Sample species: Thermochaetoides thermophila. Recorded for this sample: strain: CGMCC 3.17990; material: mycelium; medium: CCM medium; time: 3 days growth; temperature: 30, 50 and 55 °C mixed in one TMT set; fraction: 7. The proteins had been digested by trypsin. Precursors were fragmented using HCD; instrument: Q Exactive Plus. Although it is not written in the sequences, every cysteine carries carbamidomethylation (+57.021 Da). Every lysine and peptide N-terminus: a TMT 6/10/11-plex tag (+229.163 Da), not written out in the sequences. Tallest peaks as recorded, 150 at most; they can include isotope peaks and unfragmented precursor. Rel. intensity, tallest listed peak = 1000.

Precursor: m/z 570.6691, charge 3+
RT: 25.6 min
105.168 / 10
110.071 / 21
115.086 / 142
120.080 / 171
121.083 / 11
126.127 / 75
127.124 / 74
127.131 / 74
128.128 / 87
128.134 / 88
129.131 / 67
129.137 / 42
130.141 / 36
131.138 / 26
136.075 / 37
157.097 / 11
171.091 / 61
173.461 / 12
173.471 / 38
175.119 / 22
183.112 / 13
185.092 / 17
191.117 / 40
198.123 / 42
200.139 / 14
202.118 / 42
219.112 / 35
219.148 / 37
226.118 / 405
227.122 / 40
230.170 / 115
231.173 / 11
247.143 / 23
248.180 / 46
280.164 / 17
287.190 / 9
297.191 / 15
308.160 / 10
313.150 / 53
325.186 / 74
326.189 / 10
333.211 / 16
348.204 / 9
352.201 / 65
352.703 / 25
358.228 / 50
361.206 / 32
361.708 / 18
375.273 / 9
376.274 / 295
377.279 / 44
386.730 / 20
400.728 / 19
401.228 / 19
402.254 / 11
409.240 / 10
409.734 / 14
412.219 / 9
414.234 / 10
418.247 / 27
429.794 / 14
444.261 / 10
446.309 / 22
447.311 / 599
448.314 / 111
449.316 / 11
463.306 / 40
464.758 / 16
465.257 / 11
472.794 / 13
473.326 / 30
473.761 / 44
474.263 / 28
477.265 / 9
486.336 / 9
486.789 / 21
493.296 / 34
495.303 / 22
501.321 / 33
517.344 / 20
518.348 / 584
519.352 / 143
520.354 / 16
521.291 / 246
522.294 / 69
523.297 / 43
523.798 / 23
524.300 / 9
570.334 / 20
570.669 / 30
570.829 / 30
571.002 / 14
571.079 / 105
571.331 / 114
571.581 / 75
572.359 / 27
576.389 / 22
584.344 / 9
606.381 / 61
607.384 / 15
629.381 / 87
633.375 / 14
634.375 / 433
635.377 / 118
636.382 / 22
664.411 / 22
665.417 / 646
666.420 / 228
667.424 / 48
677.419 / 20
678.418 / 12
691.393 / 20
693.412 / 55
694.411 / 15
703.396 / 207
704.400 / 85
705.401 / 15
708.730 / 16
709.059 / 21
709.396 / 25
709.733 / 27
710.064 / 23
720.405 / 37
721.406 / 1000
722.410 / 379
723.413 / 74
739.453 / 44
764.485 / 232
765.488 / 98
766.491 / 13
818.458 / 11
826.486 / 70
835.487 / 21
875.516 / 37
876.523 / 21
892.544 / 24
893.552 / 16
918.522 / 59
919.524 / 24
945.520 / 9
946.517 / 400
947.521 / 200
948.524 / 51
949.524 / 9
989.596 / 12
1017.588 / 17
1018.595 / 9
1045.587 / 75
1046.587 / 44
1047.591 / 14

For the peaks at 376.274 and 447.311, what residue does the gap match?
Gap of 71.037 observed, consistent with residue mass 71.037 for alanine (A).

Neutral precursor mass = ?
1708.985 Da, which is the difference m/z − 1.00728 multiplied by 3.

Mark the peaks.
721.406: b(5), 665.417: y(4), 447.311: y(2), 518.348: y(3), 634.375: b(4), 226.118: int PQ, 946.517: b(7), 722.410: b(5) iso1, 376.274: y(1), 521.291: b(3), 764.485: y(5), 666.420: y(4) iso1, 703.396: b(5)-H2O, 947.521: b(7) iso1, 120.080: Imm-F, 519.352: y(3) iso1, 635.377: b(4) iso1, 230.170: tag ion, 448.314: y(2) iso1, 765.488: y(5) iso1, 128.134: reporter ion, 128.128: reporter ion, 704.400: b(5)-H2O iso1, 1045.587: b(8), 126.127: reporter ion, 325.186: int PQV, 723.413: b(5) iso2, 127.131: reporter ion, 127.124: reporter ion, 522.294: b(3) iso1, 129.131: reporter ion, 606.381: a(4), 918.522: a(7), 693.412: a(5), 313.150: int SPQ, 948.524: b(7) iso2, 358.228: b(2), 667.424: y(4) iso2, 377.279: y(1) iso1, 1046.587: b(8) iso1, 523.297: b(3) iso2, 129.137: reporter ion, 198.123: int PQ-CO, 227.122: int PQ iso1, 191.117: int FA-CO, 875.516: y(6)-NH3, 219.148: int VF-CO, 136.075: Imm-Y, 130.141: reporter ion, 219.112: int FA, 493.296: a(3), 501.321: y(3)-NH3, 570.669: p^3+, 131.138: reporter ion, 919.524: a(7) iso1, 892.544: y(6), 247.143: int VF, 636.382: b(4) iso2, 495.303: y(7)^2+, 486.789: y(7)-NH3^2+, 876.523: y(6)-NH3 iso1, 185.092: int SP, 1017.588: a(8), 893.552: y(6) iso1, 520.354: y(3) iso2, 333.211: y(4)^2+, 694.411: a(5) iso1, 607.384: a(4) iso1, 705.401: b(5)-H2O iso2, 1047.591: b(8) iso2, 571.002: p^3+ iso1, 766.491: y(5) iso2, 989.596: y(7), 157.097: int SP-CO, 231.173: tag ion iso1, 121.083: Imm-F iso1, 818.458: b(6), 449.316: y(2) iso2, 326.189: int PQV iso1, 949.524: b(7) iso3, 412.219: int SPQV, 1018.595: a(8) iso1, 524.300: b(3) iso3, 287.190: b(1)

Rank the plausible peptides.
GAYISPQVFAAK - 99%

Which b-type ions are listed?
b1, b2, b3, b4, b5, b6, b7 and b8.

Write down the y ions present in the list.
y1, y2, y3, y4, y5, y6 and y7.